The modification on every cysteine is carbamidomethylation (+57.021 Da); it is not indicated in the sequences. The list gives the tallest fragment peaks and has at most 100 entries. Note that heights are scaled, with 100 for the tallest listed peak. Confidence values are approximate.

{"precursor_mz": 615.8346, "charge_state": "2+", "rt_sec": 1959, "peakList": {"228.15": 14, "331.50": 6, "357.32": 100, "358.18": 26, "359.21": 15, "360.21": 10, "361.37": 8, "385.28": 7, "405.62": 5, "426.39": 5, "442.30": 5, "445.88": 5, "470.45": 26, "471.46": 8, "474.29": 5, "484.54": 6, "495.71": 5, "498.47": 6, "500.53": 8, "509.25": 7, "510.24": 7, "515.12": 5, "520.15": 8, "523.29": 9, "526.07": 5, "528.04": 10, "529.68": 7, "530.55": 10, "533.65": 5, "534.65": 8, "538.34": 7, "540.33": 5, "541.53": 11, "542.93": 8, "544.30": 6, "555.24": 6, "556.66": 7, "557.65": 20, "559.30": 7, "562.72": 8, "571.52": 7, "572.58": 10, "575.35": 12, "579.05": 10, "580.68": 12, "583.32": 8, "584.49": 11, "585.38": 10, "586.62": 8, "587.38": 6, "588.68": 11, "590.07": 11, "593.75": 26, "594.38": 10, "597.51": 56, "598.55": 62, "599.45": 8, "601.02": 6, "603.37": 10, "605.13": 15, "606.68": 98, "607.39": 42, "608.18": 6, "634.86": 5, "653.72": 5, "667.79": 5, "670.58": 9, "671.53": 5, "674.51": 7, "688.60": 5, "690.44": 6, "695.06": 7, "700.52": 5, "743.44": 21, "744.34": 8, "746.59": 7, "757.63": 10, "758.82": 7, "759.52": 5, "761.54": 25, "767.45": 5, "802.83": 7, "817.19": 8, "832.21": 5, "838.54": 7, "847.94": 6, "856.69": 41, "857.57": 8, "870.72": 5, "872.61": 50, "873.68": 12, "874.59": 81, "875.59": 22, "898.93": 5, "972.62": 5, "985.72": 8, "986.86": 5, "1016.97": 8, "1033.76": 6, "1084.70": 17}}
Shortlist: {"SSAIDSEAIPIK": 0.99}
Mods: none | Intensity explained: 43% | Termini: one end was not made by the enzyme | Order not shown by the fragments: S2-A3, P10-I11
Assigned peaks:
- 357.32: y3
- 606.68: precursor-H2O(2+)
- 874.59: b9
- 872.61: y8
- 358.18: y3 13C
- 470.45: y4
- 761.54: b8
- 875.59: b9 13C
- 743.44: b8-H2O
- 1084.70: b11
- 228.15: b3-H2O
- 873.68: y8 13C
- 541.53: y5
- 572.58: y11(2+)
- 757.63: y7
- 670.58: y6
- 985.72: y9
- 744.34: b8-H2O 13C
- 471.46: y4 13C
- 690.44: b7
- 474.29: b5
- 986.86: y9 13C
- 671.53: y6 13C

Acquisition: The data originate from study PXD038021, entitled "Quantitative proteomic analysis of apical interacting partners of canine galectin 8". Sample: Canis lupus familiaris. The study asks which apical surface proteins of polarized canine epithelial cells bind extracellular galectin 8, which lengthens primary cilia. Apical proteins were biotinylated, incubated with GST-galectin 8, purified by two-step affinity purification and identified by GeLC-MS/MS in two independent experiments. Conditions of this sample: treatment: GST-galectin 8 pull-down; extract: apical biotinylation and two-step affinity purification. Proteins were subjected to digestion with trypsin. Instrument and fragmentation method: LTQ Orbitrap Elite, CID. Fragments were measured at unit resolution, so match them within 0.5 m/z.